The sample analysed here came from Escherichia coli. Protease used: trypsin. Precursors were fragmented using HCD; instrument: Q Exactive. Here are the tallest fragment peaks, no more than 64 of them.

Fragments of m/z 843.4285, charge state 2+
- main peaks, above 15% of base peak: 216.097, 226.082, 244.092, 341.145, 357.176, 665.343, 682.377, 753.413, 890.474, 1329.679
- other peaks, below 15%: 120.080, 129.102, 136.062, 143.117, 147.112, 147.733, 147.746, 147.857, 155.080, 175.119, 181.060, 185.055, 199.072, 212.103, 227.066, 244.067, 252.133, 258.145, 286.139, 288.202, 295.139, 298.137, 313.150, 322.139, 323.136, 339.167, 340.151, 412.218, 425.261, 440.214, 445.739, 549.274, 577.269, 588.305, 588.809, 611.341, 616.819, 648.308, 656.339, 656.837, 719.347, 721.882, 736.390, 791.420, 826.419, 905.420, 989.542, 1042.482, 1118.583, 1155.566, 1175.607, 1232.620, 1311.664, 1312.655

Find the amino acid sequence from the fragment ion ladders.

Converting the precursor at m/z 843.4285 (2+) to neutral mass gives 1684.842 Da.

The y ladder begins at 19.018 (water plus a proton) and is read from the C-terminus:
y1 175.119: +156.101 = R
y2 288.202: +113.083 = L/I
y3 425.261: +137.059 = H
y4 611.341: +186.080 = W
y5 682.377: +71.036 = A
y6 753.413: +71.036 = A
y7 890.474: +137.061 = H
y8 989.542: +99.068 = V
y9 1118.583: +129.041 = E
y10 1175.607: +57.024 = G
y11 1232.620: +57.013 = G
y12 1329.679: +97.059 = P
From: last y ion; to: whole peptide (MH+); difference: 356.17 = an open gap

b ions read from the N-terminal end; the starting point is a proton (1.007):
b2 244.092: +243.085 = tentatively D + Q, or E + N, or G + W, order unknown
b3 357.176: +113.084 = L/I

Partial sequence: [243.085 Da]LPGGEVHAAWHLR. L is written for L/I.

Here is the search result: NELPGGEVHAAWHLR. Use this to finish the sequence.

- NE: calculated 243.086, observed 243.085
Calculated mass 1684.843 Da; observed 1684.842 Da.

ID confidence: very strong, 99%
Matched peaks:
155.080,internal PG
175.119,y1
212.103,internal PGG
216.097,a2
226.082,b2-H2O
227.066,b2-NH3
244.092,b2
286.139,internal GEV
288.202,y2
339.167,b3-H2O
340.151,b3-NH3
341.145,internal PGGE
357.176,b3
425.261,y3
440.214,internal PGGEV
445.739,y7^2
577.269,internal PGGEVH
588.305,y10^2
588.809,y10^2 13C
611.341,y4
616.819,y11^2
656.339,y12-H2O^2
656.837,y12-H2O^2 13C
665.343,y12^2
682.377,y5
721.882,y13^2
736.390,y6-NH3
753.413,y6
890.474,y7
989.542,y8
1118.583,y9
1175.607,y10
1232.620,y11
1311.664,y12-H2O
1312.655,y12-NH3
1329.679,y12